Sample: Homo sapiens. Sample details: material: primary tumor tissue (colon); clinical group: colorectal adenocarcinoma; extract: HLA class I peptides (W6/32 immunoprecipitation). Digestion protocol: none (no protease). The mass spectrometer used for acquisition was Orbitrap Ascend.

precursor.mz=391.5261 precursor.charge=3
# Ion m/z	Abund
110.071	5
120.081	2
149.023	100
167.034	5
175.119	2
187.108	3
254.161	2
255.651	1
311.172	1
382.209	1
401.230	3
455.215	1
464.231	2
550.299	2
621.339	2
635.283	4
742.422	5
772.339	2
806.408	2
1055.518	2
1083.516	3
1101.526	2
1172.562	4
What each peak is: y(5) (635.283), y(6) +H (772.339), b(2) +RP (254.161), b(3) +F (401.230), b(8) (1083.516), b(6)-NH3 (806.408), a(8) (1055.518), parent (1172.562), Imm-H (110.071), Imm-F (120.081)
Rank 1: RPFHERMEA
How sure: 0.90
Alternative assignments: none
Calculated mass: 1171.5557 Da
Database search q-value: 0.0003
Protein: Dedicator of cytokinesis protein 1 (DOCK1, Q14185)
Residues the ladder does not order: R1-P2, E5-E8